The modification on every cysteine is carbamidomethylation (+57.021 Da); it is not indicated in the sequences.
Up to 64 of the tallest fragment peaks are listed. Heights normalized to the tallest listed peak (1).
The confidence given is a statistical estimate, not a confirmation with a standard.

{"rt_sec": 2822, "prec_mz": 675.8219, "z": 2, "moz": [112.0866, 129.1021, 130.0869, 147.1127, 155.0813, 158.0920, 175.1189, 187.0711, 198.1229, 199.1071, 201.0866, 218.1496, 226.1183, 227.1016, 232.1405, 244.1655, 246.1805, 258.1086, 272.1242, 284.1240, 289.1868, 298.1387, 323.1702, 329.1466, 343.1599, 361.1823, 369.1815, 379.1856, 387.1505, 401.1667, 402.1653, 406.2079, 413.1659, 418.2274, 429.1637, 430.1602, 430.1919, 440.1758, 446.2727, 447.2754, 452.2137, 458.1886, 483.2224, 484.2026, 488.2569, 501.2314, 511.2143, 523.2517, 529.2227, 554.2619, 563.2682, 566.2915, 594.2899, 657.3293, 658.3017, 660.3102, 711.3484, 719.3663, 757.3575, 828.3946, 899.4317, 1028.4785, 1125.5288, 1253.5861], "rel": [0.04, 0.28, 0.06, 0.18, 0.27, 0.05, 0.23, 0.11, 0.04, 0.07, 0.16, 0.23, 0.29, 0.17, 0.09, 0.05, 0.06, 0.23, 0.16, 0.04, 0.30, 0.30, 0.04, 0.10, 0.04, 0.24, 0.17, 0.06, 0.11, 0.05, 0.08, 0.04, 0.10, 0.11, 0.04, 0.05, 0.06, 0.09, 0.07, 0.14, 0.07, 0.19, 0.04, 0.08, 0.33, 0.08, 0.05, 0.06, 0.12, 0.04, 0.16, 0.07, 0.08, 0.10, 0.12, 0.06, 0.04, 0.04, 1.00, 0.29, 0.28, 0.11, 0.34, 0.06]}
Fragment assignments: imm R-NH3 (112.09), b2 (155.08), y1-NH3 (158.09), y1 (175.12), a3 (198.12), int(PE-CO) (199.11), int(EA) (201.09), b3 (226.12), int(PE) (227.10), y2 (232.14), int(EAA) (272.12), int(APE) (298.14), b4 (323.17), y9++ (379.19), b5 (452.21), y6 (488.26), b6 (523.25), y13-H2O++ (554.26), y13++ (563.27), a7 (566.29), b7 (594.29), y8 (660.31), y9 (757.36), y10 (828.39), y11 (899.43), y12 (1028.48), y13 (1125.53), y15 (1253.59)
Peptide: PGAPEAAPGDGAGAGR (firm, 99%)
Mods: none; Molecular formula: C55H87N19O21; Calculated monoisotopic mass: 1349.6324 Da; Share of listed intensity explained: 56%; Bonds covered: 11 of 15; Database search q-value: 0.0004; Protein: Rho-associated protein kinase 2 (Rock2, P70336); Protein positions: 11-26; Organism: Mus musculus; Observed mass: 1349.629 Da; Cleavage: one end was not made by the enzyme; Order not fixed by the main ion series: G9-D10, G11-A14

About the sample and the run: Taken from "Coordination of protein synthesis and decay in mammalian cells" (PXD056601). Species: Mus musculus. The protease here was trypsin. The spectra come from Orbitrap Exploris 480, and fragmentation was by HCD.